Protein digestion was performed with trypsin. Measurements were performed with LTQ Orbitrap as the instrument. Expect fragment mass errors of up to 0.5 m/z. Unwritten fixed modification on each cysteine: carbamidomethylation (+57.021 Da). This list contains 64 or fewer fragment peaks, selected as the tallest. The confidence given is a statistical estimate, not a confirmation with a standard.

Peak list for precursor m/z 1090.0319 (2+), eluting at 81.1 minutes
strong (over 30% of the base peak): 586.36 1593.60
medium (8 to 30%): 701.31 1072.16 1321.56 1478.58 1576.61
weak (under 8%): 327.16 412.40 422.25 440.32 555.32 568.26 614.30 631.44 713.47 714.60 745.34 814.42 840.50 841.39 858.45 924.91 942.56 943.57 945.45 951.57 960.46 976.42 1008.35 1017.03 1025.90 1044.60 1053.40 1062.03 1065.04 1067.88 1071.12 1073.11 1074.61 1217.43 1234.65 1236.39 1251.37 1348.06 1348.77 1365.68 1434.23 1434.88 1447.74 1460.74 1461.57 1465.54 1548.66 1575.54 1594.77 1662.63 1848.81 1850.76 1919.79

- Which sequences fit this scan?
  KVTGMNNLSCMEIDPSAALK, near certain

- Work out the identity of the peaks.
  568.26  y6-H2O+
586.36  y6+
701.31  y7+
814.42  y8+
858.45  b8+
943.57  y9+
945.45  b9+
960.46  b18++
976.42  y18++
1025.90  y19++
1074.61  y10+
1234.65  y11+
1236.39  b11+
1321.56  y12+
1365.68  b12+
1478.58  b13+
1548.66  y14+
1575.54  b14-H2O+
1576.61  b14-NH3+
1593.60  b14+
1594.77  b14+ isotope
1848.81  b17+
1850.76  y17+
1919.79  b18+